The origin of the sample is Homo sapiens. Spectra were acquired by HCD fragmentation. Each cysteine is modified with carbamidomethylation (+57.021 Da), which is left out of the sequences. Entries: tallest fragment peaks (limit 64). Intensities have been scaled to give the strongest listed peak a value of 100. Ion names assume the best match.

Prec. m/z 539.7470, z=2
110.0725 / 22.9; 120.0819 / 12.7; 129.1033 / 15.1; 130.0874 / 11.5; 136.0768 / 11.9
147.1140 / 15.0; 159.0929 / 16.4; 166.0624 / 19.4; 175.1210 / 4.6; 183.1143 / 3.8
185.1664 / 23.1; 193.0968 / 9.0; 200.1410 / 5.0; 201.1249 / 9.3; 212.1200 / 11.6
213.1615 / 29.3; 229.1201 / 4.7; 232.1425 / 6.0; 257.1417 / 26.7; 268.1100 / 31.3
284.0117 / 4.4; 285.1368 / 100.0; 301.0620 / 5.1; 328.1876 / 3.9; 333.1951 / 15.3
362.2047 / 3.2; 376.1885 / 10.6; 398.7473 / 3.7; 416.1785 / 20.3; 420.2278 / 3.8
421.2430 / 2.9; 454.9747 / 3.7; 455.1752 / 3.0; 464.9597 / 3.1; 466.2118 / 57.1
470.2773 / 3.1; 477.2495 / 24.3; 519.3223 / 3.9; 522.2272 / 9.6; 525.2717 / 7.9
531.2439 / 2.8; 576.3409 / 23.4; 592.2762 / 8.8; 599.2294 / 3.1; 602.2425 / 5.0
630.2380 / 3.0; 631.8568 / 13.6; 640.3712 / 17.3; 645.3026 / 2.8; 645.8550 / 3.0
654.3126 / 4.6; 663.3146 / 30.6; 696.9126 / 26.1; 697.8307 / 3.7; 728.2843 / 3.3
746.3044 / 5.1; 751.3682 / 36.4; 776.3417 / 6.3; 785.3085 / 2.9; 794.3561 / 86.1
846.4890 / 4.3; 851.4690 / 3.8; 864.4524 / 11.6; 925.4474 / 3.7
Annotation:
b2	285.1368
y7	794.3561
y8++	466.2118
y6	663.3146
a2	257.1417
y4	477.2495
immonium H	110.0725
b3	416.1785
immonium W	159.0929
y2	333.1951
y1-H2O	129.1033
y1	147.1140
immonium F	120.0819
y1-NH3	130.0874
y5	592.2762
y7-H2O	776.3417
b7	746.3044
b5	602.2425
y3	420.2278
b7-H2O	728.2843
internal HMAD	455.1752
y6-H2O	645.3026
Peptide: FHMADGSWK, 0.99
Modified residues: none; Molecular formula: C49H67N13O13S; Species: Homo sapiens; Neutral mass: 1077.479 Da